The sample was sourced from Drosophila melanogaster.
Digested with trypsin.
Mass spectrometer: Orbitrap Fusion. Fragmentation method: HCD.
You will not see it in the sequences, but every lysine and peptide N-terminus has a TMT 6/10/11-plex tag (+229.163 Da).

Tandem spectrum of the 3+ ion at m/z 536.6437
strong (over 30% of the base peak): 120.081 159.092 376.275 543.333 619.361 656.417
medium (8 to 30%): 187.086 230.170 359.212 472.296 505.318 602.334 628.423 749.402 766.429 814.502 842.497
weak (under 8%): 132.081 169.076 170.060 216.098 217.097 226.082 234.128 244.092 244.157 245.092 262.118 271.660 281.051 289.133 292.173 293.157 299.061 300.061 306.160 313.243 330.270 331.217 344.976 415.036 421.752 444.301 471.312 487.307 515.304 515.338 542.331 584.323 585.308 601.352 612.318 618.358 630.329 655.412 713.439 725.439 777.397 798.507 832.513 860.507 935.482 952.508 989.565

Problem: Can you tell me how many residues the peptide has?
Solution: 9 residues long.

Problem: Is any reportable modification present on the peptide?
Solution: No modification to report.

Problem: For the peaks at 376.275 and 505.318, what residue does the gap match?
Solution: The gap comes to 129.043. The residue that fits is glutamate (E), residue mass 129.043.

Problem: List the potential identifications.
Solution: EIALWFNEK - 99%

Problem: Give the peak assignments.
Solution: y1 at 376.275, y2 at 505.318, y3 at 619.361, y4 at 766.429, y5 at 952.508, b1 at 359.212, b2 at 472.296, b3 at 543.333, b4 at 656.417, b5 at 842.497, b6 at 989.565, y2-H2O at 487.307, y2-H2O²⁺ at 244.157, y3-H2O at 601.352, y3-NH3 at 602.334, y4-NH3 at 749.402, y5-NH3 at 935.482, a1 at 331.217, a2 at 444.301, a3 at 515.338, a4 at 628.423, a5 at 814.502, int(NE-CO) at 216.098, int(NE-H2O) at 226.082, int(NE) at 244.092, int(FN) at 262.118, immonium F at 120.081, immonium W at 159.092, intact tag at 230.170